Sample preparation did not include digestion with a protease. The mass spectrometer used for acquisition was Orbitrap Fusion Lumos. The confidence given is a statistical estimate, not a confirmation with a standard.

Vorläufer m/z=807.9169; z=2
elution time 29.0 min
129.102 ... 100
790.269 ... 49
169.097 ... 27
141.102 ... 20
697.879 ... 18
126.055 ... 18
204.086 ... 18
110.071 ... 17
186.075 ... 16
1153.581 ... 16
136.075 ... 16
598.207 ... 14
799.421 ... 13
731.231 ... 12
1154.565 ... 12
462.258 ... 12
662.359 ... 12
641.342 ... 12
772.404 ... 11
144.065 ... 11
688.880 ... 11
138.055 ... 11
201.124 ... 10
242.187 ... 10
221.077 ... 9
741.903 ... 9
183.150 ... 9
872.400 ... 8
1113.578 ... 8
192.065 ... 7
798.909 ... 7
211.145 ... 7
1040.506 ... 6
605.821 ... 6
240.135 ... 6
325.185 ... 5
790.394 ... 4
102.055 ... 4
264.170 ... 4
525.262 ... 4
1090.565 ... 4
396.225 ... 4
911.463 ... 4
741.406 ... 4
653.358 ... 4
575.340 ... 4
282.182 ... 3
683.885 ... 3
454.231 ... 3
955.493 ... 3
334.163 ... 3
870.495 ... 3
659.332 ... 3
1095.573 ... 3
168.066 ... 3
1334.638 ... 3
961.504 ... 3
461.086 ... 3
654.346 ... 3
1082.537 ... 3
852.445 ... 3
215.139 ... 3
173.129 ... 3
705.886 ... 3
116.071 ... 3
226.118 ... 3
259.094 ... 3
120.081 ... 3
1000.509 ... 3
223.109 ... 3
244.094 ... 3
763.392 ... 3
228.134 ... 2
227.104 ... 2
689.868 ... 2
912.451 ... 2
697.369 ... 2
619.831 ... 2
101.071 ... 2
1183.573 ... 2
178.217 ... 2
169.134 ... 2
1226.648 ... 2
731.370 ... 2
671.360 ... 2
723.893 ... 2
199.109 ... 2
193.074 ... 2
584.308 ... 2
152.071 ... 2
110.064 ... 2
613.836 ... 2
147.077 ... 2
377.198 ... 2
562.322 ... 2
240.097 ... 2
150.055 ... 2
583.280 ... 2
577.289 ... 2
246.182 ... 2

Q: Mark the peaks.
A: y2 221.077 | y3 334.163 | y4 462.258 | y5 575.340 | y8 961.504 | y9 1090.565 | y13^2+ 772.404 | b2 169.097 | b3 282.182 | b4 396.225 | b5 525.262 | b8 911.463 | b9 1040.506 | b10 1153.581 | b10^2+ 577.289 | b11^2+ 641.342 | b12^2+ 697.879 | b13^2+ 741.406 | y13-H2O^2+ 763.392 | b3-H2O 264.170 | b12-H2O^2+ 688.880 | a2 141.102 | p-H2O^2+ 798.909 | int(PLN) 325.185 | int(PLNE) 454.231 | Imm-E 102.055

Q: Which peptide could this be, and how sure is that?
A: {"APLNEEKEELKLSD": "very strong, 99%"}

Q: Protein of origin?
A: Uncharacterized protein LOC103508667 (LOC103508667, A0A1S3D051), residues 45 to 58.

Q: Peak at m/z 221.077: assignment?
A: The peak at m/z 221.077 is the ion y2, which here means the last 2 residues (SD), charge 1+.

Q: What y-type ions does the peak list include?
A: y2, y3, y4, y5, y8, y9 and y13.

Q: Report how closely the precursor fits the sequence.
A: Theory gives m/z 807.9147; the error is then +2.7 ppm.